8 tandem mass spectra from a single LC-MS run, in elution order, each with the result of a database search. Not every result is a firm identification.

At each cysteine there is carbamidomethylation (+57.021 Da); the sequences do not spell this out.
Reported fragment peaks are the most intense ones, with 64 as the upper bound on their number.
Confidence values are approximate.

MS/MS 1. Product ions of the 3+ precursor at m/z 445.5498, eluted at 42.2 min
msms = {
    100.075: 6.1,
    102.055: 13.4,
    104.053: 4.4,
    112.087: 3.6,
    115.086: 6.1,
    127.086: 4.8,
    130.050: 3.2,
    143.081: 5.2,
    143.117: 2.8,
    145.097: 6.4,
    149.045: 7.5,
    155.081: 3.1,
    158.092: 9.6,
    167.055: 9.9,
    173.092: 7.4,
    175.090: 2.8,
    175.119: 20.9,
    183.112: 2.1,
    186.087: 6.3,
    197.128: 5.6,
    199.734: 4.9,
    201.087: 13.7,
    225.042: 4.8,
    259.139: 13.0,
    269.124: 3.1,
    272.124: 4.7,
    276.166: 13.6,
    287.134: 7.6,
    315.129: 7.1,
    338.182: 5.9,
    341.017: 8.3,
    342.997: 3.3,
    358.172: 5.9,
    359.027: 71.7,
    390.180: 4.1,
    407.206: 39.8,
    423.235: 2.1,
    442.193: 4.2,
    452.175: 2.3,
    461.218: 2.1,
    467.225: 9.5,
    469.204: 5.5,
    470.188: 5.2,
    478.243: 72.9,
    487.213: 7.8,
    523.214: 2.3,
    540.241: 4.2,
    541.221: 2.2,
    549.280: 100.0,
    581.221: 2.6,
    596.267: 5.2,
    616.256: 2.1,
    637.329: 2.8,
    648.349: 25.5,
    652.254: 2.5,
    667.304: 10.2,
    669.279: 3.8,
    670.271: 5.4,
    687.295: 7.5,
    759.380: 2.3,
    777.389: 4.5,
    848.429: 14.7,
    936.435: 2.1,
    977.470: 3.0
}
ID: ATNAEAEVAAMTR (high, 99%)
Neutral mass: 1333.628 Da
Annotation:
ion	m/z
y(5)	549.280
y(4)	478.243
y(3)	407.206
y(6)	648.349
y(1)	175.119
y(8)	848.429
int AE	201.087
y(2)	276.166
immonium E	102.055
a(3)	259.139
y(1)-NH3	158.092
b(5)	487.213
b(3)	287.134
b(7)	687.295
b(2)	173.092
int NAE	315.129
a(2)	145.097
int NA	186.087
int AA-CO	115.086
b(4)	358.172
b(5)-H2O	469.204
b(7)-NH3	670.271
b(5)-NH3	470.188
int AA	143.081
int AEA	272.124
y(7)	777.389
immonium M	104.053
b(6)-H2O	540.241
y(3)-NH3	390.180
b(7)-H2O	669.279
immonium R-NH3	112.087
b(3)-H2O	269.124
b(2)-H2O	155.081
y(9)	977.470
y(7)-H2O	759.380
b(6)-NH3	541.221
y(4)-NH3	461.218

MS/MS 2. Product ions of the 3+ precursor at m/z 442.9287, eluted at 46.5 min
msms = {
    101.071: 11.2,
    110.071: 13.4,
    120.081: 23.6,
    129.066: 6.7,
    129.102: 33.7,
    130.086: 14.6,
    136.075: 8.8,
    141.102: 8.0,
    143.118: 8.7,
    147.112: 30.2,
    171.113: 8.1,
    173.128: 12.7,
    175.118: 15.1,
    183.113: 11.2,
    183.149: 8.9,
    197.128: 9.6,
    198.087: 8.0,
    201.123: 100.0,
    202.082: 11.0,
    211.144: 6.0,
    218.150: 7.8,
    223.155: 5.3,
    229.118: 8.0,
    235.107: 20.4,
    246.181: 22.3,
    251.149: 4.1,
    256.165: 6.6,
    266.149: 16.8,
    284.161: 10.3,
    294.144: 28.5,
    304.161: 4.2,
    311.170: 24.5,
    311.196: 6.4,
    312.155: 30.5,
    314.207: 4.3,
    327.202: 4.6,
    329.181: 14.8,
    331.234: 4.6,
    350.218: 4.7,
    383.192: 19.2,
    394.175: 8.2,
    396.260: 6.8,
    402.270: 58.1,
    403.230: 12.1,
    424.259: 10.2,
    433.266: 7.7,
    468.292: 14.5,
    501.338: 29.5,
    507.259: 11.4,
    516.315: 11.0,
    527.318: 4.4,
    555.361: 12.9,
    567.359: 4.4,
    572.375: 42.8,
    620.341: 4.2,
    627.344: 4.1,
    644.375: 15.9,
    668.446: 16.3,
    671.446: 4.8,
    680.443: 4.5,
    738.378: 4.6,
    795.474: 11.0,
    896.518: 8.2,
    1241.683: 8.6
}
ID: AKLEIQQLVER (fairly high, 85%)
Protein's organism: Schistosoma mansoni; Neutral mass: 1325.764 Da
Annotation:
ion	m/z
y(5)	644.375
y(1)	175.118
b(5)	555.361
y(3)	403.230
immonium Q	101.071
b(2)-NH3	183.113
y(4)	516.315
b(4)-H2O	424.259
y(2)	304.161
y(5)-NH3	627.344
Likely co-fragmented peptide: DLSNTDLVHIAK (3+), giving y(1) 147.112, y(2) 218.150, b(2) 229.118, y(3) 331.234, y(4) 468.292, y(5) 567.359, y(6) 680.443, y(7) 795.474, y(8) 896.518

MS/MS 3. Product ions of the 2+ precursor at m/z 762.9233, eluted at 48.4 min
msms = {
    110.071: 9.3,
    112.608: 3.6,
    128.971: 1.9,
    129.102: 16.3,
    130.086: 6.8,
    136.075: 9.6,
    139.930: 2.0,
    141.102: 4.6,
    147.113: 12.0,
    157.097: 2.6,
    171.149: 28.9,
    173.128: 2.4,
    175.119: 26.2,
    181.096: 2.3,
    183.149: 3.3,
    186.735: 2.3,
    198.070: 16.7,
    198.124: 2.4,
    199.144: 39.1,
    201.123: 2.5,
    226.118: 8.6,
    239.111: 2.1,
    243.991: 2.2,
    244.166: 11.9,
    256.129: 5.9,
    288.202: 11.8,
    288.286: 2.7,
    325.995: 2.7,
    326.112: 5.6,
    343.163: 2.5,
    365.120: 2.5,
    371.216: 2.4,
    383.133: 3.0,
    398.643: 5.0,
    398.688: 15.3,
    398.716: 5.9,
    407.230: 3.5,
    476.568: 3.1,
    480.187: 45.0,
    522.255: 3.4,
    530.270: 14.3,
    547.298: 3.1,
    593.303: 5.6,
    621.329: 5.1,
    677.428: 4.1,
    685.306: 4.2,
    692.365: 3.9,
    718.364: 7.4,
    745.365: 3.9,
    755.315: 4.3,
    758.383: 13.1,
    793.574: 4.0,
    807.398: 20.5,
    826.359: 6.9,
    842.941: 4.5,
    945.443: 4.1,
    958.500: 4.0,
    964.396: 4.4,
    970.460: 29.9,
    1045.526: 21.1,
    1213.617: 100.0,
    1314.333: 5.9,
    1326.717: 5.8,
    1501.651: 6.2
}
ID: VVIPASSLHVDYPK (high, 99%)
Protein's organism: Schistosoma mansoni; Neutral mass: 1523.832 Da
Annotation:
ion	m/z
y(11)	1213.617
b(2)	199.144
a(2)	171.149
y(9)	1045.526
y(1)-H2O	129.102
y(6)	758.383
y(1)	147.113
y(2)	244.166
immonium Y	136.075
immonium H	110.071
y(1)-NH3	130.086
int PAS	256.129
y(12)	1326.717
int PASSLH	593.303
y(5)	621.329
y(8)	958.500
y(3)	407.230
y(4)	522.255
int SL	201.123
int PASS	343.163
int SL-CO	173.128

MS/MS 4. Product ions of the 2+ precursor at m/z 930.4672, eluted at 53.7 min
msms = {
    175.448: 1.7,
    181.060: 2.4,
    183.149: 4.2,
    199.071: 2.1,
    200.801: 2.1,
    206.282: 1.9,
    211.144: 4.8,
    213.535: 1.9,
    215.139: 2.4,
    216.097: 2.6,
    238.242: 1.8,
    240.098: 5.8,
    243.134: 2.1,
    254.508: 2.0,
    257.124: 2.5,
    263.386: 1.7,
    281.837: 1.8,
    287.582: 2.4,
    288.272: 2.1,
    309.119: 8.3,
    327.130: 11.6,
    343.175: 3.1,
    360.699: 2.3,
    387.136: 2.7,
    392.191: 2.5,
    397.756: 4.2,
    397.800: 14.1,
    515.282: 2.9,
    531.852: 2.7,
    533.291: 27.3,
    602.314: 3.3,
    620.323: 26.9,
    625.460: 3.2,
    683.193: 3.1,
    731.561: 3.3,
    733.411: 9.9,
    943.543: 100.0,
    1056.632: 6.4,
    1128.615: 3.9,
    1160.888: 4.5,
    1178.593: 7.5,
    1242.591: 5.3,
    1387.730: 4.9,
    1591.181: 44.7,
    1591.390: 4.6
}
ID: ESQQSDEIPLLSPTSTK (fairly high, 90%)
Protein's organism: Schistosoma mansoni; Neutral mass: 1858.920 Da
Annotation:
ion	m/z
y(9)	943.543
y(5)	533.291
y(6)	620.323
b(3)-H2O	327.130
y(7)	733.411
y(10)	1056.632
y(13)	1387.730
int IP	211.144
int IP-CO	183.149
y(6)-H2O	602.314
y(5)-H2O	515.282
int SQ	216.097
int QQ	257.124
int EI-CO	215.139
int EI	243.134
b(2)-H2O	199.071

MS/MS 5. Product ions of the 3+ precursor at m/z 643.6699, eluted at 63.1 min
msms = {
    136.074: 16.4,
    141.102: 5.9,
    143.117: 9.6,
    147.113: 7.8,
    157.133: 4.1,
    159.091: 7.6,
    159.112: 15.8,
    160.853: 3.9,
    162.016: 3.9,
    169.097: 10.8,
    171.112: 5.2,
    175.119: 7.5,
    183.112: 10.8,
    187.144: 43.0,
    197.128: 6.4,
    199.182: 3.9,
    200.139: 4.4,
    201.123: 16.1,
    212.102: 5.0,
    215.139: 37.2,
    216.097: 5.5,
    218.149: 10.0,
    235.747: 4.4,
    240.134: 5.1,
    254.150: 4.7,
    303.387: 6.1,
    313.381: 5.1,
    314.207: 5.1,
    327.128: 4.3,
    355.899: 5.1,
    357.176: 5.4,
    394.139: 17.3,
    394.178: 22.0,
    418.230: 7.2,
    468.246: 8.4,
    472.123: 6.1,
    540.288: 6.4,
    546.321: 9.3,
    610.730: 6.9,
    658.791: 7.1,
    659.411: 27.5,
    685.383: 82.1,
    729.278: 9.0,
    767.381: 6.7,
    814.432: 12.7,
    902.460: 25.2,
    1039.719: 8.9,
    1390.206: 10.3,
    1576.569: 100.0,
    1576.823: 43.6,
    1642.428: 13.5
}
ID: TLVMNELSQVEPAVAEAK (fairly high, 90%)
Neutral mass: 1927.988 Da
Annotation:
ion	m/z
y(7)	685.383
a(2)	187.144
b(2)	215.139
y(2)-NH3	201.123
y(8)	814.432
y(2)	218.149
int PAVAE	468.246
y(1)	147.113
y(4)	418.230
b(2)-H2O	197.128
int NEL	357.176
b(3)	314.207
y(2)-H2O	200.139

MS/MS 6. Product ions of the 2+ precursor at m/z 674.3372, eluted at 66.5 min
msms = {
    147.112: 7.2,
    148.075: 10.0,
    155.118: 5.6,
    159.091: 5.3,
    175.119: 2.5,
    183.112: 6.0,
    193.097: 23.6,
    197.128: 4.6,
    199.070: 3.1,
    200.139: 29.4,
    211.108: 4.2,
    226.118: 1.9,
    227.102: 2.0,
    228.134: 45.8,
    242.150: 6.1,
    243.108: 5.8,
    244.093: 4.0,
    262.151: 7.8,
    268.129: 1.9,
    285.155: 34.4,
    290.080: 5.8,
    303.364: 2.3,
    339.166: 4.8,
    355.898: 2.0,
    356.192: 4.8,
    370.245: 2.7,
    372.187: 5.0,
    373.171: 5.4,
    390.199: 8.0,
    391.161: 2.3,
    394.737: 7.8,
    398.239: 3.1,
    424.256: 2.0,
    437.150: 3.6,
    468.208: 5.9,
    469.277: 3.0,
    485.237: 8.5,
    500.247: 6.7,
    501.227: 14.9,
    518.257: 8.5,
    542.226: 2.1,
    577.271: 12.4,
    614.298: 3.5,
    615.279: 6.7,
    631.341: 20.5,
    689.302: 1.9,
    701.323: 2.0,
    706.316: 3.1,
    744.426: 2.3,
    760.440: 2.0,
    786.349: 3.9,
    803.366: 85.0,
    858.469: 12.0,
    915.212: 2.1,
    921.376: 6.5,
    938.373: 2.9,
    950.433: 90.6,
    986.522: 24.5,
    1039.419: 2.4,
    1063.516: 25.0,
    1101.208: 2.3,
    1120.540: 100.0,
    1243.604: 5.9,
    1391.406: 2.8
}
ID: NLGIFPEWESR (high, 99%)
Protein's organism: Schistosoma mansoni; Neutral mass: 1346.660 Da
Annotation:
ion	m/z
y(9)	1120.540
y(7)	950.433
y(6)	803.366
b(2)	228.134
b(3)	285.155
a(2)	200.139
y(8)	1063.516
y(4)	577.271
y(2)	262.151
immonium W	159.091
b(2)-NH3	211.108
y(5)	706.316
b(4)	398.239
a(4)	370.245
y(1)	175.119
int PEWE	542.226
int PE	227.102
b(3)-NH3	268.129

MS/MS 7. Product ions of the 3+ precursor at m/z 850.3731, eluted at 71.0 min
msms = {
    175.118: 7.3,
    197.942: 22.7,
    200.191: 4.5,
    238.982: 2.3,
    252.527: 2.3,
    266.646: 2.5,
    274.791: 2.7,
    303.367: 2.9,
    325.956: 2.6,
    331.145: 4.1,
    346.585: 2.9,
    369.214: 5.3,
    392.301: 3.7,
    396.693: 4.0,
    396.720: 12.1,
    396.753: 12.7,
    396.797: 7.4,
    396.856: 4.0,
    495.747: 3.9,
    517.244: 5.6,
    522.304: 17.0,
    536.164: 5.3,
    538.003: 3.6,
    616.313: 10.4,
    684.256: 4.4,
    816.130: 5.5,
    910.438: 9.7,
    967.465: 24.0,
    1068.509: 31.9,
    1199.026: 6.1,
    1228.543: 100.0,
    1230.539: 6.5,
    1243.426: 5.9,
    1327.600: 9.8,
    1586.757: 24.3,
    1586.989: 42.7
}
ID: VSCLGVSEDGM[Oxidation]AVCTGSWDSFLR (fairly high, 90%)
Neutral mass: 2548.097 Da
Annotation:
ion	m/z
y(10)	1228.543
y(9)	1068.509
y(8)	967.465
y(4)	522.304
b(6)	616.313
y(11)	1327.600
y(7)	910.438
y(1)	175.118
b(5)	517.244
int CLG	331.145

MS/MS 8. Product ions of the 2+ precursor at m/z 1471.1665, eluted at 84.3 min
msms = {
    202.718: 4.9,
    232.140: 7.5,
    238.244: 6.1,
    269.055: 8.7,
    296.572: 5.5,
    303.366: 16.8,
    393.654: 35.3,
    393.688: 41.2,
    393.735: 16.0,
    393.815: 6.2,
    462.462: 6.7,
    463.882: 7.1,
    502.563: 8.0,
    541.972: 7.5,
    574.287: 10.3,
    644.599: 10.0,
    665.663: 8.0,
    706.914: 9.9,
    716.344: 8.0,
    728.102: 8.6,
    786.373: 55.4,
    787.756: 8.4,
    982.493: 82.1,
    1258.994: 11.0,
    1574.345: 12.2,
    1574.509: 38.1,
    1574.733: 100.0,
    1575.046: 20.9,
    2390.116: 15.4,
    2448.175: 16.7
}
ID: DGFLSLM[Oxidation]GEDLNM[Oxidation]FEDIPVPDNEVGR (low, 60%)
Neutral mass: 2940.318 Da
Annotation:
ion	m/z
y(9)	982.493
y(7)	786.373
y(5)	574.287
y(2)	232.140

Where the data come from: The sample was prepared from Schistosoma mansoni. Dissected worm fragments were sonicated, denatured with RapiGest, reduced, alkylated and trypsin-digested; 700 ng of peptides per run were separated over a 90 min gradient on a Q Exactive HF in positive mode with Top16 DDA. Recorded for this sample: material: esophageal fragment of adult worm; time: adult, 45 days after mouse infection. Proteins were proteolysed with trypsin. Spectra from Q Exactive HF.